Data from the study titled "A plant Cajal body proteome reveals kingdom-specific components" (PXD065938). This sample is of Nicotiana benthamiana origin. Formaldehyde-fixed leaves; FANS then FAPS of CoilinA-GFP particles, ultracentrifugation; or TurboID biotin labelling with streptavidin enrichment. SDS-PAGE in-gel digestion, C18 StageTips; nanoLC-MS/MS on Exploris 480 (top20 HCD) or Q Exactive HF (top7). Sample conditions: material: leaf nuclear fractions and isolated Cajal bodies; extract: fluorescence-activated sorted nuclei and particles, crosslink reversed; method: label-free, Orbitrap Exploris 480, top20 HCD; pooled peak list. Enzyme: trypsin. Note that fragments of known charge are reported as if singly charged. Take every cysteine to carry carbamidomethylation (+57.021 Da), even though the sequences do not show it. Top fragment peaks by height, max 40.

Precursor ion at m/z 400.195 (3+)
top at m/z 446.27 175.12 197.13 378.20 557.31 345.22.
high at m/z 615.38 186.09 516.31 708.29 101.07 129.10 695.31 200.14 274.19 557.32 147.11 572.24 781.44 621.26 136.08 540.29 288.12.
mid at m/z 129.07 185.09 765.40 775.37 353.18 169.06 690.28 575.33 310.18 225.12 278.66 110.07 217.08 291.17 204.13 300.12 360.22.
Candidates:
* GREYDSISGSK, probability 99%
PTMs: none
Chemical formula: C49H79N15O20
Calculated monoisotopic mass: 1197.5626 Da
Matched intensity: 20%
Bond coverage: 5 of 10
Observed mass: 1197.563 Da
Residues the ladder does not order: G1-D5, G9-S10
Peak annotations:
y1-18	129.10
Y immonium	136.08
y1	147.11
y3	291.17
y4	378.20
b5	621.26
b6-18	690.28
b6	708.29